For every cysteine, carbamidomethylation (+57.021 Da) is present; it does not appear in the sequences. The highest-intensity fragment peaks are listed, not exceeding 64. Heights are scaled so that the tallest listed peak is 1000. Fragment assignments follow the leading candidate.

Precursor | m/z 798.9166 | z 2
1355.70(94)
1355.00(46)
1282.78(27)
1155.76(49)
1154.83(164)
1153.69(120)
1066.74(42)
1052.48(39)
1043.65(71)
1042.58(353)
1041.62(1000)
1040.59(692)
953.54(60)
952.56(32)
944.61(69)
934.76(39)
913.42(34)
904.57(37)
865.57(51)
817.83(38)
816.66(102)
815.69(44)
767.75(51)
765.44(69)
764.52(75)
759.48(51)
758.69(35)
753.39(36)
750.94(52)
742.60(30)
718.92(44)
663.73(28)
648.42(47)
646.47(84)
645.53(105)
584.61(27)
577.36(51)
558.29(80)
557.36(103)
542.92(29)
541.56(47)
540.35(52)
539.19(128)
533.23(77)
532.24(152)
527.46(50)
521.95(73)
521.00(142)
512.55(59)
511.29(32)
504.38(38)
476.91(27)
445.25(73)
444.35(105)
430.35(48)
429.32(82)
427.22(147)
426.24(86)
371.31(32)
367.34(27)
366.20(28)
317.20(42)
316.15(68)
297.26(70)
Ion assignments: 297.26 is b3-H2O+, 426.24 is b4-H2O+, 427.22 is b4-NH3+ or y4-H2O+, 444.35 is b4+, 521.00 is y10++, 532.24 is y5+, 539.19 is b5-H2O+, 557.36 is b5+, 577.36 is y11++, 645.53 is y6+, 952.56 is b9+, 1040.59 is y10+, 1153.69 is y11+, 1282.78 is y12+
First choice: QDAELPQGLLSQAAR
Confidence in the match: near certain
Close rivals: none
Chemical formula: C67H113N21O24 | Calculated monoisotopic mass: 1595.8267 Da | Error: -5.1 ppm | Intensity explained: 33% | Cleavages seen: 5 of 14 | Residues whose order the peaks leave open: Q1-A3, P6-L9, S11-R15

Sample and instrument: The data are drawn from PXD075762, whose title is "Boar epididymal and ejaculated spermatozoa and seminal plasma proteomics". Sampled organism(s): Sus scrofa domesticus. The protease here was trypsin. The fragmentation method was CID, and the measurements were made on LTQ Orbitrap Velos. Fragment masses are of low resolution, good to about 0.5 m/z.